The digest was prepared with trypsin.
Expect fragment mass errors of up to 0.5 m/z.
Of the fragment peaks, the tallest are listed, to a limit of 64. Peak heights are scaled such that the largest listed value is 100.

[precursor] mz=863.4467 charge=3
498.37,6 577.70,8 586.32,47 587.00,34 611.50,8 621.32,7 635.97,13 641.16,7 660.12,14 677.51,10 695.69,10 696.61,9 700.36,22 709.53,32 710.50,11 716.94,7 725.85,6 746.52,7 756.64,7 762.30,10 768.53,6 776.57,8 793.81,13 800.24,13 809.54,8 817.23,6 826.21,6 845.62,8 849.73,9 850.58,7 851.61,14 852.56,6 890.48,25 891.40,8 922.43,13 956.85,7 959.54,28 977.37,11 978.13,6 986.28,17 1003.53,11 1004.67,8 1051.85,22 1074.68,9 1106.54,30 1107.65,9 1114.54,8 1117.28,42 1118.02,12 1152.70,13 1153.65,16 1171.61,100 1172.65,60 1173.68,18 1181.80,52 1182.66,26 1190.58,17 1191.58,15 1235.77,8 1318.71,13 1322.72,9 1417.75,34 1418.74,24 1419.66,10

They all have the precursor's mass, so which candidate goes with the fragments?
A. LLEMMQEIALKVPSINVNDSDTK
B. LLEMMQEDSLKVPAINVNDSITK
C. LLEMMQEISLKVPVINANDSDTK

B
Number of matched b and y ions: 8 for A, 26 for B and 10 for C.

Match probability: 0.99
What each peak is: 586.32 y11++, 635.97 y12++, 660.12 b11++, 677.51 y6, 700.36 b12-H2O++ or y13++, 709.53 b12++, 746.52 b6, 756.64 y14++, 776.57 y7, 793.81 b14++, 800.24 y15++, 890.48 y8, 891.40 y8 M+1, 922.43 y17++, 956.85 b17++, 986.28 y18++, 1003.53 y9, 1004.67 y9 M+1, 1051.85 y19++, 1074.68 y10, 1114.54 b20++, 1117.28 y20++, 1153.65 y11-H2O, 1171.61 y11, 1172.65 y11 M+1, 1181.80 y21++, 1190.58 b10, 1191.58 b10 M+1, 1318.71 b11, 1417.75 b12, 1418.74 b12 M+1